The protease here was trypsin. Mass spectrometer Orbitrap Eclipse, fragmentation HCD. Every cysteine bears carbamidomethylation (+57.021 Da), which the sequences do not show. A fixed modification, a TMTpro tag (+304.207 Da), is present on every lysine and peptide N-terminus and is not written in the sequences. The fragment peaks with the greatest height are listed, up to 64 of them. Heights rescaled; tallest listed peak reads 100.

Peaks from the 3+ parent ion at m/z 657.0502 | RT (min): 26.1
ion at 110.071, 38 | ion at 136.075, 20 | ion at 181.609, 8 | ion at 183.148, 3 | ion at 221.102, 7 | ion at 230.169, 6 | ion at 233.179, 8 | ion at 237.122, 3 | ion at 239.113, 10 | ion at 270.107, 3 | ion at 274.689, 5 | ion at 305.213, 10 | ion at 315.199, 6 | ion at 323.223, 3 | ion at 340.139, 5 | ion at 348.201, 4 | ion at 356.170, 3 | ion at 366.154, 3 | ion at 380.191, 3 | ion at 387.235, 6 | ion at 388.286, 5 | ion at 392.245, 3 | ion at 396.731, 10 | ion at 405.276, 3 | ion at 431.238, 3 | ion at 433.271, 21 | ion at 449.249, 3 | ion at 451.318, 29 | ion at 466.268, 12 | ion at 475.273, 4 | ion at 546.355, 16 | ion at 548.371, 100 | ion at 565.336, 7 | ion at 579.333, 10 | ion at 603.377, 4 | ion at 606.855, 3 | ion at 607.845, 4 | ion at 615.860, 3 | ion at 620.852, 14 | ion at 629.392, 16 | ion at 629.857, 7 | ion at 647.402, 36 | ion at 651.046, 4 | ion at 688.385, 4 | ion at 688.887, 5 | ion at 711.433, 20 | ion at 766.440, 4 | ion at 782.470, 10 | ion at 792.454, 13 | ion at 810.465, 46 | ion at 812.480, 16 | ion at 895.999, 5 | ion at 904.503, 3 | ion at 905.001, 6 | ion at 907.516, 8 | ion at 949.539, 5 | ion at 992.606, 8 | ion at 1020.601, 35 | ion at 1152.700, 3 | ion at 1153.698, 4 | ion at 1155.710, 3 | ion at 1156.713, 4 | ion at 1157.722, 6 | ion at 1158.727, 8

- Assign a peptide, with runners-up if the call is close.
  QLTYPLHTYPK
P(correct): 99%
Next best: none found

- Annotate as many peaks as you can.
  y1	451.318
y2	548.371
y2++	274.689
y3	711.433
y4	812.480
y5	949.539
y5++	475.273
b1	433.271
b2	546.355
b3	647.402
b4	810.465
b5	907.516
b6	1020.601
b7++	579.333
b8++	629.857
y5-H2O++	466.268
b3-H2O	629.392
b4-H2O	792.454
b8-H2O++	620.852
a1	405.276
a4	782.470
a6	992.606
precursor-H2O+++	651.046
internal-HT-H2O	221.102
internal-HT	239.113
internal-PLH	348.201
internal-PLHT	449.249
immonium H	110.071
immonium Y	136.075
whole tag	305.213